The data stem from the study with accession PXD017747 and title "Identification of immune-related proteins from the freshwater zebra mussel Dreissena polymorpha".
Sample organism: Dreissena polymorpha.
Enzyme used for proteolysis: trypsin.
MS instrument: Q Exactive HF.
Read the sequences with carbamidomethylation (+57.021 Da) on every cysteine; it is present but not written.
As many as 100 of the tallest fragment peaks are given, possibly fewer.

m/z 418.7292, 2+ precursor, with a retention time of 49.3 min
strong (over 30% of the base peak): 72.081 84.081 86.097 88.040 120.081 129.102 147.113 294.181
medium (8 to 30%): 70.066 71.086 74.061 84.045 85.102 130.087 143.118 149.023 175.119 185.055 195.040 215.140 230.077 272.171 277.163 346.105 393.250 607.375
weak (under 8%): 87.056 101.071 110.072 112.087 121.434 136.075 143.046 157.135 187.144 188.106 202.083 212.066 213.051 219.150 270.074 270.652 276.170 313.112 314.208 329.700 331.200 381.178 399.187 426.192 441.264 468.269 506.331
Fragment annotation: 72.081 -> immonium V; 74.061 -> immonium T; 84.081 -> immonium K-NH3; 86.097 -> immonium L/I; 87.056 -> immonium N; 88.040 -> a1; 120.081 -> immonium F; 129.102 -> y1-H2O; 130.087 -> y1-NH3; 147.113 -> y1; 187.144 -> internal TL-CO; 202.083 -> a2; 212.066 -> b2-H2O; 213.051 -> b2-NH3; 215.140 -> internal TL; 230.077 -> b2; 276.170 -> y2-H2O; 294.181 -> y2; 313.112 -> b3-H2O; 314.208 -> internal TLV; 393.250 -> y3; 426.192 -> b4-H2O; 506.331 -> y4; 607.375 -> y5
Potential peptides:
  DNTLVFK (0.98)
Modifications: none | Elemental formula: C38H61N9O12 | Calculated monoisotopic mass: 835.4440 Da | Precursor mass error: -0.1 ppm | Bond coverage: 5 of 6 | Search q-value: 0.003 | Protein's organism: Dreissena polymorpha | Observed mass: 835.444 Da